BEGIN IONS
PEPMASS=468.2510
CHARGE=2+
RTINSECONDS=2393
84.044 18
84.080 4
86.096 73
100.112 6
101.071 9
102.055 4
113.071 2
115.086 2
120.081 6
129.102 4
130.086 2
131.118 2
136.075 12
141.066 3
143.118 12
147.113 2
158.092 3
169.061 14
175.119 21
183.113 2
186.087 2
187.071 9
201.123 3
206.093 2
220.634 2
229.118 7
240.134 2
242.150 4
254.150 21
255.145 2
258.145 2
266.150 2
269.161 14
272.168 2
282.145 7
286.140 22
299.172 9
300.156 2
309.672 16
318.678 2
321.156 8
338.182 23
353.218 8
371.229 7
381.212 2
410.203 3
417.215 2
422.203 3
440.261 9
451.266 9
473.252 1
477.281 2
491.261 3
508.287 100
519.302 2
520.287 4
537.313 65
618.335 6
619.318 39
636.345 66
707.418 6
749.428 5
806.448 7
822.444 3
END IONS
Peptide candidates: {"EGIQGLYR": "99%"}
Precursor mass error: +0.2 ppm; Explained intensity: 63%; Precursor neutral mass: 934.487 Da
Marked peaks:
84.044  immonium E-H2O
86.096  immonium L/I
101.071  immonium Q
102.055  a1
136.075  immonium Y
158.092  y1-NH3
169.061  b2-H2O
175.119  y1
186.087  internal QG
187.071  b2
242.150  internal IQ
282.145  b3-H2O
299.172  internal GIQ
300.156  b3
318.678  y5++
321.156  y2-NH3
338.182  y2
410.203  b4-H2O
451.266  y3
491.261  y4-NH3
508.287  y4
619.318  y5-NH3
636.345  y5
749.428  y6
806.448  y7

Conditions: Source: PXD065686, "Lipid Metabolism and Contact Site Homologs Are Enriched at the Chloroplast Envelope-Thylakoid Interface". Biological source: Lathyrus oleraceus. Experimental condition: material: chloroplast membrane fraction; extract: sucrose gradient membrane fraction, in-gel tryptic digest. The digestion used trypsin. What were the spectra measured on? Orbitrap Eclipse.